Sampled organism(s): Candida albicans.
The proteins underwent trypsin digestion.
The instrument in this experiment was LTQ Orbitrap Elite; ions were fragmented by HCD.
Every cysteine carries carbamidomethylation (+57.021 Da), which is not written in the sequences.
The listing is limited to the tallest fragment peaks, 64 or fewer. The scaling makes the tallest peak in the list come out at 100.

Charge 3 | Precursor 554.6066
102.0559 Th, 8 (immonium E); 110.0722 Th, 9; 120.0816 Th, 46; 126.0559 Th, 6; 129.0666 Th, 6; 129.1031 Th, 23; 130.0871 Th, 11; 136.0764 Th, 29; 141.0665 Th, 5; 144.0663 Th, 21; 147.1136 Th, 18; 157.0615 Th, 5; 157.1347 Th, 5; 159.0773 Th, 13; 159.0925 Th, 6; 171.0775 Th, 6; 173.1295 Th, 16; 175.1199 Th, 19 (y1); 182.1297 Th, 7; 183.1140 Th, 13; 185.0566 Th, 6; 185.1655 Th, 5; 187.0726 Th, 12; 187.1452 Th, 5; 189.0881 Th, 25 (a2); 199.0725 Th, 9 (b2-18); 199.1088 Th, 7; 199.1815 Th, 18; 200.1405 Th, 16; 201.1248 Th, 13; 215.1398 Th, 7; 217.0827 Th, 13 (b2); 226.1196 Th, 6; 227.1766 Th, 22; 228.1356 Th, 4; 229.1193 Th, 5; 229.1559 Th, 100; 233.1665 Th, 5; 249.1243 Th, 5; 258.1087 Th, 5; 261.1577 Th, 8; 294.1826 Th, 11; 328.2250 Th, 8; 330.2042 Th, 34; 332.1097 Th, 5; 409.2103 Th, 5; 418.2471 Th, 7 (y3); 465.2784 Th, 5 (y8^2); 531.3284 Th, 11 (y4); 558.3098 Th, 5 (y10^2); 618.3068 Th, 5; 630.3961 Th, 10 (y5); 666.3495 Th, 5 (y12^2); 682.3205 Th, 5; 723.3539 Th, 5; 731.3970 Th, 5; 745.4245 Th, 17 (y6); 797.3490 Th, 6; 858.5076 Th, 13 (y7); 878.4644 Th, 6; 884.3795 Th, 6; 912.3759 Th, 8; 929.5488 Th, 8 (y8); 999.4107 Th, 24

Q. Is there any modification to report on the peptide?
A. No.

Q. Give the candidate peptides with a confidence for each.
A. DTNSEDAALDVIKDR
Est. probability: 0.99

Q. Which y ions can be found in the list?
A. y1, y3, y4, y5, y6, y7, y8, y10 and y12.

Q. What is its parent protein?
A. Lon protease homolog, mitochondrial (PIM1, Q5A6N1), residues 233 to 247.

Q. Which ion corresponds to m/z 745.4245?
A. The ion y6 gives the peak at m/z 745.4245; it corresponds to the last 6 residues (DVIKDR), charge 1+.